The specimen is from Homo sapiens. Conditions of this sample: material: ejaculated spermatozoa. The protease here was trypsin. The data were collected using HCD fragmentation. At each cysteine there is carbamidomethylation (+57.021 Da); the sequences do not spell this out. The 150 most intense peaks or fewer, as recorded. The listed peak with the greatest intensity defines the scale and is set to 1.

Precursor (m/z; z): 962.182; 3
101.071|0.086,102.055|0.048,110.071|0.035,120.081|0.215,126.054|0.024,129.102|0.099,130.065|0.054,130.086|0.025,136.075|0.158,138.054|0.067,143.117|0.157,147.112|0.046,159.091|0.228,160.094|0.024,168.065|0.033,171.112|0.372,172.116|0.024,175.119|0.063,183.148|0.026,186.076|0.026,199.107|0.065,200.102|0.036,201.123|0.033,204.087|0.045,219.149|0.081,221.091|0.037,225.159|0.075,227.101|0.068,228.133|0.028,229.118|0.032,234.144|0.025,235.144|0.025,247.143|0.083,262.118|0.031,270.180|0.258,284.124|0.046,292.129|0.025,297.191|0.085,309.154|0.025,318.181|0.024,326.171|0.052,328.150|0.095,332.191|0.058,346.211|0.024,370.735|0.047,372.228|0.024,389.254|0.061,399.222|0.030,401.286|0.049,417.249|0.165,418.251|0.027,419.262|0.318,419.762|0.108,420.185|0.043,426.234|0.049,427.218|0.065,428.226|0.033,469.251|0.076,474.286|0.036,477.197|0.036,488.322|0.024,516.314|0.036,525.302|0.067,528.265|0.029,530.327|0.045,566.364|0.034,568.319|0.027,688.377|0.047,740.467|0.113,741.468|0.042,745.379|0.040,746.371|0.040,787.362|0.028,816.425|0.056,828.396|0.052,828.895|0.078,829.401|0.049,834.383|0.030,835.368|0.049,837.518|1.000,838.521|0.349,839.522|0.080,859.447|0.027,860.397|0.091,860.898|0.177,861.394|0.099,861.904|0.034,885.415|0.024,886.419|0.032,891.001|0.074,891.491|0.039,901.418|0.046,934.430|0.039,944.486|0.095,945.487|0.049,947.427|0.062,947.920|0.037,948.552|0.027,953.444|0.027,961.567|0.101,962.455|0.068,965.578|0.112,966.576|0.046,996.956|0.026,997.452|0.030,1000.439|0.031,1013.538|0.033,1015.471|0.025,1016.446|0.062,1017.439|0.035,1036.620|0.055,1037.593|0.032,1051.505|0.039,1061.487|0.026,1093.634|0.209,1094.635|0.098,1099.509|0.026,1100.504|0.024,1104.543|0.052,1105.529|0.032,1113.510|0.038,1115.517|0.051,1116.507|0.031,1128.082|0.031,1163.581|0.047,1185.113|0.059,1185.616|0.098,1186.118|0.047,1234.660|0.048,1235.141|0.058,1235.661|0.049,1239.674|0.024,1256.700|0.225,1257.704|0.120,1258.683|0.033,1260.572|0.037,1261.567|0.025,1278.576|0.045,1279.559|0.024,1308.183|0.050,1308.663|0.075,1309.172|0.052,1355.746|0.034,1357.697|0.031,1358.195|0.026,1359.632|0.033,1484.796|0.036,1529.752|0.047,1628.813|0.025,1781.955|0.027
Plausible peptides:
1. AVVFVDDLNMPAKEVYGAQPPIELLR 99%
Monoisotopic mass: 2883.5205 Da | Matched intensity: 60% | From protein: Dynein axonemal heavy chain 3 (DNAH3, Q8TD57) | Position in protein: 2136-2161 | Taxon: Homo sapiens | Measured neutral mass: 2883.524 Da | Residues the ladder does not order: A1-V2, N9-M10, P11-K13, P21-I22
Matched peaks: 101.071 imm Q, 102.055 imm E, 120.081 imm F, 136.075 imm Y, 143.117 a2, 171.112 b2, 172.116 b2 M+1, 175.119 y1, 200.102 AQ internal, 201.123 DL-28 internal, 219.149 VF-28 internal, 221.091 YG internal, 228.133 LN internal, 229.118 DL internal, 247.143 VF internal, 270.180 b3, 292.129 YGA internal, 297.191 PAK internal, 346.211 VVF internal, 370.735 y6^2, 389.254 a4, 401.286 y3, 417.249 b4, 418.251 b4 M+1, 419.262 y7^2, 419.762 y7^2 M+1, 420.185 YGAQ internal, 426.234 PAKE internal, 474.286 y8-18^2, 477.197 FVDD internal, 488.322 a5, 516.314 b5, 525.302 PAKEV internal, 530.327 y4, 740.467 y6, 741.468 y6 M+1, 746.371 b7, 837.518 y7, 838.521 y7 M+1, 839.522 y7 M+2, 859.447 b8, 891.001 y16^2, 948.552 y8-17, 965.578 y8, 966.576 y8 M+1, 1013.538 y18^2, 1036.620 y9, 1093.634 y10, 1094.635 y10 M+1, 1104.543 b10, 1185.113 y21^2, 1185.616 y21^2 M+1, 1186.118 y21^2 M+2, 1234.660 y22^2, 1239.674 y11-17, 1256.700 y11, 1257.704 y11 M+1, 1308.183 y23^2, 1355.746 y12, 1357.697 y24^2, 1358.195 y24^2 M+1, 1484.796 y13, 1529.752 b14, 1628.813 b15